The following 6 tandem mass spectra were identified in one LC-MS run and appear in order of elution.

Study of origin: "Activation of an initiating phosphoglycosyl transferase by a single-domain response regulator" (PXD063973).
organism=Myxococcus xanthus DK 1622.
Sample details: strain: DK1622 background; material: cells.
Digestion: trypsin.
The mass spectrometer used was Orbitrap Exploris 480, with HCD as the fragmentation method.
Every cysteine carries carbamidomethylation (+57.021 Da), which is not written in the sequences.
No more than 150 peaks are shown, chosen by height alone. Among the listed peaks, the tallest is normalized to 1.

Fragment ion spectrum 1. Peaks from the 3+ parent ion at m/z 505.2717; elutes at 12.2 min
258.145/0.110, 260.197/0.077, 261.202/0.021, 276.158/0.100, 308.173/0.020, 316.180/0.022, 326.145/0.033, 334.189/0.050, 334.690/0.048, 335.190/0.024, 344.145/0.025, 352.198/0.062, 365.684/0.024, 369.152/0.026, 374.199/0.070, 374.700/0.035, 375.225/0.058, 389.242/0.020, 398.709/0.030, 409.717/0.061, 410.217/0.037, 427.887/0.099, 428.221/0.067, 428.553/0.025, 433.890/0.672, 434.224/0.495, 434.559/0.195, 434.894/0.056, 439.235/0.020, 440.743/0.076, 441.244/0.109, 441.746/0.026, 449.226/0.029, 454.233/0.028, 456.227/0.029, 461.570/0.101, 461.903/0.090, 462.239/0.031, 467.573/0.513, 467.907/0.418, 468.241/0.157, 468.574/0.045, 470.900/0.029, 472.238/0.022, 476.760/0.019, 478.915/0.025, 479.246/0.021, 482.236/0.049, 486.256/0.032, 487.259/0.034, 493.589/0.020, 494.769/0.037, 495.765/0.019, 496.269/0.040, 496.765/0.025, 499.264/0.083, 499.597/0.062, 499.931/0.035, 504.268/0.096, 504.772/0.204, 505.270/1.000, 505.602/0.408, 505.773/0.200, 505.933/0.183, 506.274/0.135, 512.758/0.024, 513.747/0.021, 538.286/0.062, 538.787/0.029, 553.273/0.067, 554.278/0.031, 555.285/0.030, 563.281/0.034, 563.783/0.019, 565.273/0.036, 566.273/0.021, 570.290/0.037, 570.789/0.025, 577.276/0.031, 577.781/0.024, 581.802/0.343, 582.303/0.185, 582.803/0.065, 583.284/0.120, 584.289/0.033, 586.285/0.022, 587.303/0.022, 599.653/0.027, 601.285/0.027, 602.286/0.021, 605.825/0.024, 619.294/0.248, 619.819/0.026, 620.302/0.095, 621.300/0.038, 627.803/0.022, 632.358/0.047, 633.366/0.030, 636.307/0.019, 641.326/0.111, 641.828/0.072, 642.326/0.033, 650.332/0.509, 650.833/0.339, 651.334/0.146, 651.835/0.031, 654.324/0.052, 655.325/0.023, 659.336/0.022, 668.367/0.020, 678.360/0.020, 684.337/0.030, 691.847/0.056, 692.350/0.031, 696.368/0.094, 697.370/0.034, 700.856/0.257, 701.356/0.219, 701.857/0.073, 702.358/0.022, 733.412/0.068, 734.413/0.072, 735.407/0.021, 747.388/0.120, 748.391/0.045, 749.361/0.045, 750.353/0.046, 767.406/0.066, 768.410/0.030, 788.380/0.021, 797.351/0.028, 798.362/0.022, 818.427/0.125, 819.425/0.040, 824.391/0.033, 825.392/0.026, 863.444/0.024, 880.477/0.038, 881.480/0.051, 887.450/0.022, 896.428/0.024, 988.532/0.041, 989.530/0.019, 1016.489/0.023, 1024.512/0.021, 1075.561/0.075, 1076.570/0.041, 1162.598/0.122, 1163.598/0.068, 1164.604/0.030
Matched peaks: [(258.15, "y2-H2O"), (276.16, "y2"), (326.15, "internal THS"), (334.19, "b3-H2O"), (335.19, "b3-H2O M+1"), (344.15, "internal DEV"), (352.20, "b3"), (365.68, "y6-NH3++"), (369.15, "internal HSSG"), (374.20, "y6++"), (374.70, "y6++ M+1"), (375.23, "y3"), (409.72, "y7++"), (410.22, "y7++ M+1"), (433.89, "y12+++"), (434.22, "y12+++ M+1"), (434.56, "y12+++ M+2"), (434.89, "y12+++ M+3"), (439.24, "b4"), (467.57, "y13+++"), (467.91, "y13+++ M+1"), (468.24, "y13+++ M+2"), (468.57, "y13+++ M+3"), (472.24, "internal KDEV"), (486.26, "y4-H2O"), (494.77, "y9++"), (499.26, "precursor-H2O+++"), (499.60, "precursor-H2O+++ M+1"), (499.93, "precursor-H2O+++ M+2"), (505.27, "precursor+++"), (505.60, "precursor+++ M+1"), (505.93, "precursor+++ M+2"), (538.29, "y10++"), (538.79, "y10++ M+1"), (555.29, "a6"), (565.27, "b6-H2O"), (566.27, "b6-H2O M+1"), (570.29, "b11++"), (570.79, "b11++ M+1"), (581.80, "y11++"), (582.30, "y11++ M+1"), (582.80, "y11++ M+2"), (583.28, "b6"), (584.29, "b6 M+1"), (601.29, "y5-H2O"), (602.29, "y5-H2O M+1"), (619.29, "y5"), (619.82, "b12++"), (620.30, "y5 M+1"), (621.30, "y5 M+2"), (641.33, "y12-H2O++"), (641.83, "y12-H2O++ M+1"), (642.33, "y12-H2O++ M+2"), (650.33, "y12++"), (650.83, "y12++ M+1"), (651.33, "y12++ M+2"), (651.84, "y12++ M+3"), (678.36, "b7-H2O"), (691.85, "y13-H2O++"), (692.35, "y13-H2O++ M+1"), (696.37, "b7"), (697.37, "b7 M+1"), (700.86, "y13++"), (701.36, "y13++ M+1"), (701.86, "y13++ M+2"), (702.36, "y13++ M+3"), (747.39, "y6"), (748.39, "y6 M+1"), (767.41, "b8"), (768.41, "b8 M+1"), (818.43, "y7"), (819.43, "y7 M+1"), (988.53, "y9"), (989.53, "y9 M+1"), (1075.56, "y10"), (1076.57, "y10 M+1"), (1162.60, "y11"), (1163.60, "y11 M+1"), (1164.60, "y11 M+2")]
Peptide call: ITHSSGLAKDEVEK
How sure: 90%
Formula: C64H108N18O24
Bond coverage: 11 of 13
Source protein: Chaperone protein DnaK (dnaK, A0AAE6KSK2)

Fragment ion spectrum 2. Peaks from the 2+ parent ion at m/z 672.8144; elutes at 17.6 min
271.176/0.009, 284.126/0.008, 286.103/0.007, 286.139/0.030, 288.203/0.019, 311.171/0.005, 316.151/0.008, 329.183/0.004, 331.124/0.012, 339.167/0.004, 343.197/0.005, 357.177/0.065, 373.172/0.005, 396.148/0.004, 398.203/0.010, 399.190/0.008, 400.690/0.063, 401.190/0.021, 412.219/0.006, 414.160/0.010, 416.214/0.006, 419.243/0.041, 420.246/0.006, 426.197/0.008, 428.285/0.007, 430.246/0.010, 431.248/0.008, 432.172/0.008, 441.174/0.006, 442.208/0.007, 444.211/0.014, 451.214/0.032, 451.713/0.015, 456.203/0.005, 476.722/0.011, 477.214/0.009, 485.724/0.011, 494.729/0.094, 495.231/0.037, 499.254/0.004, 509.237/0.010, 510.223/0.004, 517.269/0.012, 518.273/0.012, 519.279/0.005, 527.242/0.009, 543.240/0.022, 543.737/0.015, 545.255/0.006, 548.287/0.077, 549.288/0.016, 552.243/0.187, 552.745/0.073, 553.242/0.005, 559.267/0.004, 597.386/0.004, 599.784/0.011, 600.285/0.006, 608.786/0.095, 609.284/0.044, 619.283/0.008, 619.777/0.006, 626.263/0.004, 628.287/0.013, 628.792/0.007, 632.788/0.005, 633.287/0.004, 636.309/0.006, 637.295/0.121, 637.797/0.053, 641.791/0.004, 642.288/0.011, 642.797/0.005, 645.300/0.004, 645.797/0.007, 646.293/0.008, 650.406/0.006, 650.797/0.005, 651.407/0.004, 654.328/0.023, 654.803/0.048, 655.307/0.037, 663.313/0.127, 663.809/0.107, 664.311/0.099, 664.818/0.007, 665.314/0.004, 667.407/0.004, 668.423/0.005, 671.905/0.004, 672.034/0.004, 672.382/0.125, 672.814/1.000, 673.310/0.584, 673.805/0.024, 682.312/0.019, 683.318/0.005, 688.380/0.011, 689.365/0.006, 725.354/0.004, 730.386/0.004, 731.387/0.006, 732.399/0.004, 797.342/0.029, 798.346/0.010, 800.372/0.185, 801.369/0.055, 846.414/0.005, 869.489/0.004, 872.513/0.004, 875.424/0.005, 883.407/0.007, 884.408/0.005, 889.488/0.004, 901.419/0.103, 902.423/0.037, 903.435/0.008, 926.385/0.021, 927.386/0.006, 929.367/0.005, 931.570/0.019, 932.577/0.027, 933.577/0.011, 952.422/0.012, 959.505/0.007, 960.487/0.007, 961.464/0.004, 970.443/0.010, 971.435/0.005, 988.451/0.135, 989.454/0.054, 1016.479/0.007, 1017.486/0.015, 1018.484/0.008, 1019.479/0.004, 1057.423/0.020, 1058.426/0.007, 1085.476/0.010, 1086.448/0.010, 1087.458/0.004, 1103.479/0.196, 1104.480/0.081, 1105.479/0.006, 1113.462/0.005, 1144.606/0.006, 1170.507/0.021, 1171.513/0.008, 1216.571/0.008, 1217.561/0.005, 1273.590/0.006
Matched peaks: [(271.18, "y2-NH3"), (286.14, "internal GID"), (288.20, "y2"), (316.15, "internal IDS"), (329.18, "a4"), (339.17, "b4-H2O"), (357.18, "b4"), (373.17, "internal GIDS"), (400.69, "y6++"), (401.19, "y6++ M+1"), (416.21, "a5"), (419.24, "y3"), (420.25, "y3 M+1"), (426.20, "b5-H2O"), (441.17, "internal DSTH"), (442.21, "y7-H2O++"), (444.21, "b5"), (451.21, "y7++"), (451.71, "y7++ M+1"), (485.72, "y8-H2O++"), (494.73, "y8++"), (495.23, "y8++ M+1"), (527.24, "b6-H2O"), (543.24, "y9-H2O++"), (543.74, "y9-H2O++ M+1"), (545.26, "b6"), (548.29, "y4"), (549.29, "y4 M+1"), (552.24, "y9++"), (552.75, "y9++ M+1"), (553.24, "y9++ M+2"), (599.78, "y10-H2O++"), (600.29, "y10-H2O++ M+1"), (608.79, "y10++"), (609.28, "y10++ M+1"), (628.29, "y11-H2O++"), (628.79, "y11-H2O++ M+1"), (637.30, "y11++"), (637.80, "y11++ M+1"), (645.30, "y5-H2O"), (646.29, "y5-NH3"), (663.31, "y5"), (664.31, "y5 M+1"), (665.31, "y5 M+2"), (672.81, "precursor++"), (673.31, "precursor++ M+1"), (682.31, "b7"), (683.32, "b7 M+1"), (797.34, "b8"), (798.35, "b8 M+1"), (800.37, "y6"), (801.37, "y6 M+1"), (883.41, "y7-H2O"), (884.41, "y7-H2O M+1"), (901.42, "y7"), (902.42, "y7 M+1"), (903.44, "y7 M+2"), (926.39, "b9"), (927.39, "b9 M+1"), (970.44, "y8-H2O"), (988.45, "y8"), (989.45, "y8 M+1"), (1057.42, "b10"), (1058.43, "b10 M+1"), (1085.48, "y9-H2O"), (1086.45, "y9-NH3"), (1087.46, "y9-NH3 M+1"), (1103.48, "y9"), (1104.48, "y9 M+1"), (1105.48, "y9 M+2"), (1170.51, "b11"), (1171.51, "b11 M+1"), (1216.57, "y10"), (1273.59, "y11")]
Peptide call: AGIDSTHDEMLR
How sure: 99%
Formula: C54H89N17O21S
Bond coverage: 11 of 11
Source protein: PspA/IM30 family protein (MXAN_5703, Q1D0I2)

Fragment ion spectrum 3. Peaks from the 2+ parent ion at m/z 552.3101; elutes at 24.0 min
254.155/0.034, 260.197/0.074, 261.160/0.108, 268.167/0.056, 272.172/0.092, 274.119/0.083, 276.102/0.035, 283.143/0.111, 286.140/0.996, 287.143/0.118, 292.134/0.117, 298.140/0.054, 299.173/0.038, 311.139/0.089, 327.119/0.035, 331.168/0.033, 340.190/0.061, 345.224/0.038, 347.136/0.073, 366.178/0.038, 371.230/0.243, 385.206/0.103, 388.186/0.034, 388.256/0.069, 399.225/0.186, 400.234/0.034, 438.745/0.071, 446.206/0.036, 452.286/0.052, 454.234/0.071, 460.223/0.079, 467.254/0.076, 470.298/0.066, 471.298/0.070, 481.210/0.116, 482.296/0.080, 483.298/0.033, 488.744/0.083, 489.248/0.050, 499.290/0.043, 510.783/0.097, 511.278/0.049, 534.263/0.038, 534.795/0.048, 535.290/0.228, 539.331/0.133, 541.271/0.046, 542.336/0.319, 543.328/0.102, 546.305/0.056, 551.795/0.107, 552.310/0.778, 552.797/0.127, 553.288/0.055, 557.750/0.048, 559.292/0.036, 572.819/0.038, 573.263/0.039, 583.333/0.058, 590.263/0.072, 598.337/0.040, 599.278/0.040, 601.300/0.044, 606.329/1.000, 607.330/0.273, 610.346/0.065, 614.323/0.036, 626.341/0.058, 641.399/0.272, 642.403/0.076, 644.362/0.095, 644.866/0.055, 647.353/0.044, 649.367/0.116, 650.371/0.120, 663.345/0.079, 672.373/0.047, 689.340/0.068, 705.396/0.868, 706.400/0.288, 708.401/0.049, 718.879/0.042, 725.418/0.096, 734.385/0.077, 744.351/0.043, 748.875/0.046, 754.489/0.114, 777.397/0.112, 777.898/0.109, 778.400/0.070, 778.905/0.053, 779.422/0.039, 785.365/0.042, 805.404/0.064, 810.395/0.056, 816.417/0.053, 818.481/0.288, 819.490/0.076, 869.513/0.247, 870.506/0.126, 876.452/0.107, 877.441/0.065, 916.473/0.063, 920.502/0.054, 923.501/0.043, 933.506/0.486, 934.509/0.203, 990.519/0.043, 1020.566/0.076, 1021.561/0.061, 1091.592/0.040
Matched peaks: [(260.20, "y2"), (276.10, "internal M(ox)Q"), (286.14, "b3"), (287.14, "b3 M+1"), (347.14, "internal AM(ox)Q"), (371.23, "y3-NH3"), (388.26, "y3"), (399.23, "b4"), (446.21, "internal VAM(ox)Q"), (460.22, "internal AM(ox)QI"), (467.25, "y8++"), (535.29, "y4"), (552.31, "precursor++"), (606.33, "y5"), (607.33, "y5 M+1"), (641.40, "y6-CH4SO"), (642.40, "y6-CH4SO M+1"), (705.40, "y6"), (706.40, "y6 M+1"), (818.48, "y7"), (819.49, "y7 M+1"), (869.51, "y8-CH4SO"), (916.47, "y8-NH3"), (933.51, "y8"), (934.51, "y8 M+1")]
Peptide call: GLDLVAM(ox)QIK
How sure: 99%
Formula: C48H86N12O15S
Bond coverage: 7 of 9
Source protein: Propionyl-CoA carboxylase, alpha subunit (pccA, Q1DDA2)

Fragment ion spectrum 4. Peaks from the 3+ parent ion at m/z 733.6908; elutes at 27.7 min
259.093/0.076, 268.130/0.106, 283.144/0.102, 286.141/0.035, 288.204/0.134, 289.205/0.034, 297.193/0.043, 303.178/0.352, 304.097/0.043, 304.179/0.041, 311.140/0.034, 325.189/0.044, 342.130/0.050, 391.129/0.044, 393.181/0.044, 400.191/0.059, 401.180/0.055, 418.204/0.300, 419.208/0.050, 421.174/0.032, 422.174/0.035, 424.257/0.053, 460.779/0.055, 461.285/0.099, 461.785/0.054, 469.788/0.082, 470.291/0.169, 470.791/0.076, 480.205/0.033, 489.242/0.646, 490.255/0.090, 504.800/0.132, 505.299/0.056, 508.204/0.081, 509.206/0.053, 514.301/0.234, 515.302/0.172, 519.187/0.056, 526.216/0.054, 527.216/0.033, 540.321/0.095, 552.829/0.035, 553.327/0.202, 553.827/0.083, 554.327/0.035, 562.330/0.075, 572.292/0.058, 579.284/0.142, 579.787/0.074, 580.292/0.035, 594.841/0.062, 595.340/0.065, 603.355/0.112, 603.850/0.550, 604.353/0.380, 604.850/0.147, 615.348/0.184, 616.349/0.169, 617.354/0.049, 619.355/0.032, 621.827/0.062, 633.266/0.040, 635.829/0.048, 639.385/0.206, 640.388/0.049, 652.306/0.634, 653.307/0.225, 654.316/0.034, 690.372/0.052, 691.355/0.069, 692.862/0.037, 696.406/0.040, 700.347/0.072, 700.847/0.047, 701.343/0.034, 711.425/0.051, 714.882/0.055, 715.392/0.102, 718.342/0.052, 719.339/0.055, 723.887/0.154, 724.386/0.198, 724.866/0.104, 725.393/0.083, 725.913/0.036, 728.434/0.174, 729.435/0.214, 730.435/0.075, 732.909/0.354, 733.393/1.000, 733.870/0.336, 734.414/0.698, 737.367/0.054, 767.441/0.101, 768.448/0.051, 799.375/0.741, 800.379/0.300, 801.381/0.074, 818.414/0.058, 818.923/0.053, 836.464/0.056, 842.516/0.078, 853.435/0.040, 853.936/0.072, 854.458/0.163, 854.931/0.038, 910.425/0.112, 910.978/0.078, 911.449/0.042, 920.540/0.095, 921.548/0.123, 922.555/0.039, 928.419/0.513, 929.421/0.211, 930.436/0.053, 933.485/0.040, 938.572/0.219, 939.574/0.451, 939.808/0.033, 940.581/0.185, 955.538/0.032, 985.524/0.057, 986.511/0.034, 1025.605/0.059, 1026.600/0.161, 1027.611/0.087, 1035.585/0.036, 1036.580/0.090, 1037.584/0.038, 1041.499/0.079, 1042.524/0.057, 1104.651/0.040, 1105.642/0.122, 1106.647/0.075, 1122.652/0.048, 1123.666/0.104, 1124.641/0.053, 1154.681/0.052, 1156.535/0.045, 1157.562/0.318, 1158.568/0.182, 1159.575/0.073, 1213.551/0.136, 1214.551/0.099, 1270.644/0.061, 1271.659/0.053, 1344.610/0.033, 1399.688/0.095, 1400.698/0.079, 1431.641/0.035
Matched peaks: [(283.14, "internal FY-CO"), (286.14, "internal GDL"), (303.18, "y3"), (304.10, "internal MGD"), (304.18, "y3 M+1"), (311.14, "internal FY"), (325.19, "internal GGPI"), (391.13, "internal SMGD"), (400.19, "y7++"), (401.18, "y4-NH3"), (418.20, "y4"), (419.21, "y4 M+1"), (489.24, "y5"), (540.32, "b6"), (579.28, "b13++"), (579.79, "b13++ M+1"), (580.29, "b13++ M+2"), (635.83, "b14++"), (639.39, "b7"), (640.39, "b7 M+1"), (652.31, "y6"), (653.31, "y6 M+1"), (654.32, "y6 M+2"), (696.41, "b8"), (700.35, "b15++"), (700.85, "b15++ M+1"), (701.34, "b15++ M+2"), (767.44, "b9"), (768.45, "b9 M+1"), (799.38, "y7"), (800.38, "y7 M+1"), (801.38, "y7 M+2"), (836.46, "b10-H2O"), (928.42, "y8"), (929.42, "y8 M+1"), (985.52, "b11"), (1041.50, "y9"), (1042.52, "b12"), (1156.54, "y10"), (1157.56, "b13"), (1158.57, "b13 M+1"), (1159.58, "b13 M+2"), (1213.55, "y11"), (1214.55, "y11 M+1"), (1270.64, "b14"), (1399.69, "b15"), (1400.70, "b15 M+1")]
Peptide call: SKGGPIVGASMGDLEFYAN(deam)GAR with an M+1 precursor
How sure: 90%
Formula: C95H148N26O32S
Bond coverage: 13 of 21
Source protein: Uncharacterized protein (MXAN_7354, Q1CVW1)

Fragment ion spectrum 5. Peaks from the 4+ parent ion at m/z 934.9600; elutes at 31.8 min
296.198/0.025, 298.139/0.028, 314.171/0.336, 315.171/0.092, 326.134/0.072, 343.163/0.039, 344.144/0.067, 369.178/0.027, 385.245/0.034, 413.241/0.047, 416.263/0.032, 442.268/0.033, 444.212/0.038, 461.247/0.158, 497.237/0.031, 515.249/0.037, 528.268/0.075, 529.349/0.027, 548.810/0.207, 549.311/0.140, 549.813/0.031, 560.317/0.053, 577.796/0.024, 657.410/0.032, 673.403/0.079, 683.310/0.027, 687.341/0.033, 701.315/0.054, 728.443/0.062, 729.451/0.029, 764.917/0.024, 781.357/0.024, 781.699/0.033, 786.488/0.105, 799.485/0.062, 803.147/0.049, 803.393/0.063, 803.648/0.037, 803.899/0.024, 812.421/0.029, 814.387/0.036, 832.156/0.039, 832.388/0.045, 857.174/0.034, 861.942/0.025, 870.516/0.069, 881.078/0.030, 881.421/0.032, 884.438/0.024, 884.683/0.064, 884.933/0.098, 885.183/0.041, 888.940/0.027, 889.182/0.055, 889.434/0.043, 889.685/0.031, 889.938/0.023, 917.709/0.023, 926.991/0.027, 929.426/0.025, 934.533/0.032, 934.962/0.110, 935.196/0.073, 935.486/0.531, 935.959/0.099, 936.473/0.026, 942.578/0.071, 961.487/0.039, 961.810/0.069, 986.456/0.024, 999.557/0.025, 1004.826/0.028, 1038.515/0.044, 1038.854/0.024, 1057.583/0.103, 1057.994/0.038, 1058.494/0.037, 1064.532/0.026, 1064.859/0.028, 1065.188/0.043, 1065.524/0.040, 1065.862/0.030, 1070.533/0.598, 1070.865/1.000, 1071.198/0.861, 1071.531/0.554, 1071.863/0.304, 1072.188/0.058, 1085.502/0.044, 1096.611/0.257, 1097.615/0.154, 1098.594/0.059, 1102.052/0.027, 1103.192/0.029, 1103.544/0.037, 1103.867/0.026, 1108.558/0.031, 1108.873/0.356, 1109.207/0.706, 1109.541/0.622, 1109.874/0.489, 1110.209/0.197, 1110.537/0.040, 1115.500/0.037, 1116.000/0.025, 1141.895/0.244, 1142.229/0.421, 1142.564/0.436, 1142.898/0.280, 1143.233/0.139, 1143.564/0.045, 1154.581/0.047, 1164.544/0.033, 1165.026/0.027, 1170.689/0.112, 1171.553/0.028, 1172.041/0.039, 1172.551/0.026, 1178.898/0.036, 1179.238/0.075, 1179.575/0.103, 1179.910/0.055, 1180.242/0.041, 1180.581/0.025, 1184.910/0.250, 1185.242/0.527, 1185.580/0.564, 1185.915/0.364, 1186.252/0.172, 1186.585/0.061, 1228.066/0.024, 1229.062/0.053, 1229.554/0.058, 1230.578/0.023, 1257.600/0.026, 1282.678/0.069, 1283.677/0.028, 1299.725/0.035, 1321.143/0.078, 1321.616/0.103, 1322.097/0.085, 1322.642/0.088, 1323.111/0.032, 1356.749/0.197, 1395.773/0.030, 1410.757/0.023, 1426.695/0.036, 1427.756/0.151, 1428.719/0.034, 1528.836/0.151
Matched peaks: [(298.14, "internal PEA"), (314.17, "b3"), (315.17, "b3 M+1"), (326.13, "internal EVD-H2O"), (343.16, "internal EAAA"), (344.14, "internal EVD"), (369.18, "internal PEAA"), (385.25, "a4"), (413.24, "b4"), (416.26, "y3"), (528.27, "b5"), (529.35, "y4"), (548.81, "y10++"), (549.31, "y10++ M+1"), (549.81, "y10++ M+2"), (657.41, "y5"), (728.44, "y6"), (729.45, "y6 M+1"), (781.36, "b21+++"), (799.49, "y7"), (803.39, "b15++"), (803.90, "b15++ M+1"), (870.52, "y8"), (881.08, "b24+++"), (934.96, "precursor++++"), (961.49, "y26+++"), (999.56, "y9"), (1070.53, "y29+++"), (1070.87, "y29+++ M+1"), (1071.20, "y29+++ M+2"), (1071.53, "y29+++ M+3"), (1096.61, "y10"), (1097.62, "y10 M+1"), (1102.05, "y20++"), (1108.87, "y30+++"), (1109.21, "y30+++ M+1"), (1109.54, "y30+++ M+2"), (1109.87, "y30+++ M+3"), (1141.90, "y31+++"), (1142.23, "y31+++ M+1"), (1142.56, "y31+++ M+2"), (1142.90, "y31+++ M+3"), (1171.55, "b21++"), (1184.91, "y32+++"), (1185.24, "y32+++ M+1"), (1185.58, "y32+++ M+2"), (1185.92, "y32+++ M+3"), (1228.07, "b22++"), (1282.68, "y12"), (1283.68, "y12 M+1"), (1321.14, "b24++"), (1395.77, "y13")]
Peptide call: AIEVDPTEAEAHRDAALCQLELGEPEAAAQLLQR with a sodium ion in place of a proton (+21.982 Da); the site is not settled
How sure: 90%
Source protein: Tetratricopeptide repeat protein (MXAN_3218, Q1D7F6)

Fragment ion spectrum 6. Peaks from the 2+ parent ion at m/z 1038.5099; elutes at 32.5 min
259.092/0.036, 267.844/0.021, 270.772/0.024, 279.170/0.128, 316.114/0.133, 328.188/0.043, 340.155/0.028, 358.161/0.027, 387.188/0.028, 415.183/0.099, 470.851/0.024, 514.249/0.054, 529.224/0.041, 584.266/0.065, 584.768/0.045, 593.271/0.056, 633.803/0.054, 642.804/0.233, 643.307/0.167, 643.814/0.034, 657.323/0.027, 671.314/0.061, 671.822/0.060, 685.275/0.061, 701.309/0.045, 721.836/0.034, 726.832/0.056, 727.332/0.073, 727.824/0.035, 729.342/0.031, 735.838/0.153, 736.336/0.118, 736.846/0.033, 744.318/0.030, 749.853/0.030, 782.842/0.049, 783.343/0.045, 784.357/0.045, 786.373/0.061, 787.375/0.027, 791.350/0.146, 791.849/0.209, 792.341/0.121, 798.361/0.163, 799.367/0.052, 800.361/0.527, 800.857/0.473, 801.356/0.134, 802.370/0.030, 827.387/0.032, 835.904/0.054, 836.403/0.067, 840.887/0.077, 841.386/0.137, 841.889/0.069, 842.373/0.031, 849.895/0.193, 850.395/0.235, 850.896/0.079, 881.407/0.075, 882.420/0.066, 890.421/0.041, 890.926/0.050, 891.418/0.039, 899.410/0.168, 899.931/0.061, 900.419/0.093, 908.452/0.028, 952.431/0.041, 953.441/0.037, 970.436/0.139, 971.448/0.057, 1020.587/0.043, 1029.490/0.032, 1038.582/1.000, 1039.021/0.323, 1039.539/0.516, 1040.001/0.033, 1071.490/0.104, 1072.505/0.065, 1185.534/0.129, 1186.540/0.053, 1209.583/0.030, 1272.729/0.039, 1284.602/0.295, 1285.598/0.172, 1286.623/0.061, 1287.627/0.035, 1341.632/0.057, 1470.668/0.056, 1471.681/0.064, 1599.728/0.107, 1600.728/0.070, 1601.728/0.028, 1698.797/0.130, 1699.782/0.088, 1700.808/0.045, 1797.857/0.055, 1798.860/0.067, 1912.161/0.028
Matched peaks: [(259.09, "internal EE"), (279.17, "y2"), (316.11, "internal GEE"), (328.19, "internal EVV"), (358.16, "internal EEV"), (415.18, "internal VGEE"), (584.27, "b11-H2O++"), (584.77, "b11-H2O++ M+1"), (593.27, "b11++"), (633.80, "b12-H2O++"), (642.80, "b12++"), (643.31, "b12++ M+1"), (643.81, "b12++ M+2"), (671.31, "b13++"), (685.28, "b6"), (726.83, "b14-H2O++"), (727.33, "b14-NH3++"), (735.84, "b14++"), (736.34, "b14++ M+1"), (791.35, "b15-H2O++"), (791.85, "b15-NH3++"), (798.36, "b7"), (799.37, "b7 M+1"), (800.36, "b15++"), (800.86, "b15++ M+1"), (801.36, "b15++ M+2"), (840.89, "b16-H2O++"), (841.39, "b16-NH3++"), (841.89, "b16-NH3++ M+1"), (849.90, "b16++"), (850.40, "b16++ M+1"), (850.90, "b16++ M+2"), (881.41, "b8-H2O"), (890.42, "b17-H2O++"), (890.93, "b17-NH3++"), (899.41, "b8"), (900.42, "b8 M+1"), (952.43, "b9-H2O"), (953.44, "b9-H2O M+1"), (970.44, "b9"), (1029.49, "precursor-H2O++"), (1071.49, "b10"), (1185.53, "b11"), (1186.54, "b11 M+1"), (1284.60, "b12"), (1285.60, "b12 M+1"), (1341.63, "b13"), (1470.67, "b14"), (1471.68, "b14 M+1"), (1599.73, "b15"), (1600.73, "b15 M+1"), (1601.73, "b15 M+2"), (1698.80, "b16"), (1797.86, "b17"), (1798.86, "b17 M+1")]
Peptide call: THTCGQLTATNVGEEVVLF
How sure: 99%
Formula: C89H142N24O31S
Bond coverage: 12 of 18
Source protein: Aspartate--tRNA(Asp/Asn) ligase (aspS, Q1D3C3)